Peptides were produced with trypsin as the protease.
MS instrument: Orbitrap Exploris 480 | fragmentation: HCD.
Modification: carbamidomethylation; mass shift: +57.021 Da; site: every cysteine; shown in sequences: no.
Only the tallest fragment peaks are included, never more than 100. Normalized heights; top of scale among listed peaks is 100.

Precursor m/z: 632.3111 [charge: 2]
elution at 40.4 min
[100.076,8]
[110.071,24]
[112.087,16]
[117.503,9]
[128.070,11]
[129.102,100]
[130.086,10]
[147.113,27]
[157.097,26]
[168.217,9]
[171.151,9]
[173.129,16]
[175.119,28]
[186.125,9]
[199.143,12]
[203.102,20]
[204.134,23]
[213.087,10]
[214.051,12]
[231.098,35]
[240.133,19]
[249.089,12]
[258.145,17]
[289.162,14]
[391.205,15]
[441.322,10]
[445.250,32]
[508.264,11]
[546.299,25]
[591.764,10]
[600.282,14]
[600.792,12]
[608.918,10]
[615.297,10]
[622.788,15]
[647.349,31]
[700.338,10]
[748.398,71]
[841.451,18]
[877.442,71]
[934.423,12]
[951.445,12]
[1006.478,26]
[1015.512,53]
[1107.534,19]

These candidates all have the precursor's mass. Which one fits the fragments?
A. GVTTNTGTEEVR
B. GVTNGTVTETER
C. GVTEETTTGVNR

The peptide is GVTEETTTGVNR (C).

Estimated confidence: 99%
Annotation:
ion	m/z
a2	129.102
y7	748.398
y8	877.442
internal-TE	231.098
y4	445.250
y6	647.349
y1	175.119
y9	1006.478
b2	157.097
y5	546.299
internal-TT	203.102
b3-18	240.133
y10	1107.534
b3	258.145
immonium R-17	112.087
y2	289.162
internal-TE-18	213.087